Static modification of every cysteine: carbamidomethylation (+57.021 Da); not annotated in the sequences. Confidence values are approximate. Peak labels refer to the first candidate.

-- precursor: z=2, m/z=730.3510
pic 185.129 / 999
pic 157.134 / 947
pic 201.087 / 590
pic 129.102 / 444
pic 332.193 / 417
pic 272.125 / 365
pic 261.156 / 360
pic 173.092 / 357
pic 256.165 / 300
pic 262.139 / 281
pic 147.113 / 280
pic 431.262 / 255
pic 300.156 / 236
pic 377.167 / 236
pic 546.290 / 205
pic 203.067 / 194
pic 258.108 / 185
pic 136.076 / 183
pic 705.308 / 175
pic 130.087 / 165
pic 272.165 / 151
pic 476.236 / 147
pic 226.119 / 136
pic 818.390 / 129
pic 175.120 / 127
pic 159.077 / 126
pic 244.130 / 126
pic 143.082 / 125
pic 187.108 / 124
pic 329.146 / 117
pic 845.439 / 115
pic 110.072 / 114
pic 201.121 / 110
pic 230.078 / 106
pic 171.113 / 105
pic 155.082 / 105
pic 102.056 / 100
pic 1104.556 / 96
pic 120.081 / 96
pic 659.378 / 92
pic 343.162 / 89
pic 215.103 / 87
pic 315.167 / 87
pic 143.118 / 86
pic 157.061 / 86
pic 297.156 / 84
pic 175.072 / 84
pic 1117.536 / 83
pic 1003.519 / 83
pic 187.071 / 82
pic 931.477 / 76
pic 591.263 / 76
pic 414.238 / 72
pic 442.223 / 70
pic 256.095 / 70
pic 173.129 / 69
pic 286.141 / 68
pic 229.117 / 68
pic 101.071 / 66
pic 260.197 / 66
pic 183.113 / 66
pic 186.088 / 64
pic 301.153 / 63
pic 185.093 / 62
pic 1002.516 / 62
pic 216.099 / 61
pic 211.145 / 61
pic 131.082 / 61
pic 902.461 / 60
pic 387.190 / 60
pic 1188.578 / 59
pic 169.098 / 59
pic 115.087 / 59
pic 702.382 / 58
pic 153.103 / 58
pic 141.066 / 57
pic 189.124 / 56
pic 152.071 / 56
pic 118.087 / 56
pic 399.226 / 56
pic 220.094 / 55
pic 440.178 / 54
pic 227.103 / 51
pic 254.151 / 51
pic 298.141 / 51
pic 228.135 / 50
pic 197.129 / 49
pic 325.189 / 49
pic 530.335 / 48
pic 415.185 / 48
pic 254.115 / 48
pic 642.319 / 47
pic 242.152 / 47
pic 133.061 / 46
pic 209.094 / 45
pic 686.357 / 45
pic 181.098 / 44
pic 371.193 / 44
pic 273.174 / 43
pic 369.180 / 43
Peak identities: b2 (201.087) | y1-H2O (129.102) | b3 (272.125) | a2 (173.092) | y2 (262.139) | y1 (147.113) | DAL internal (300.156) | y3 (377.167) | AAD internal (258.108) | y6 (705.308) | y1-NH3 (130.087) | y4 (476.236) | y7 (818.390) | a3 (244.130) | NDV internal (329.146) | imm E (102.056) | b4 (343.162) | a4 (315.167) | y10 (1117.536) | y8 (931.477) | y5 (591.263) | y9 (1002.516) | y11 (1188.578) | b5-H2O (440.178) | b3-H2O (254.115) | b7 (642.319) | ADAL internal (371.193)
Peptide call: AEAADALINDVDDK
Estimated probability: 0.99
Formula: C60H98N16O26 | Theoretical neutral mass: 1458.6838 Da | Intensity explained: 35% | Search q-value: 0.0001 | Taxon: Caenorhabditis elegans | Neutral mass: 1458.687 Da

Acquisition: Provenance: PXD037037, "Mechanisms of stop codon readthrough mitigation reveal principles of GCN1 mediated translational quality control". Organisms in this study: Caenorhabditis elegans and Homo sapiens. The protease used was trypsin. For these measurements the instrument was Q Exactive HF and fragmentation was done by HCD.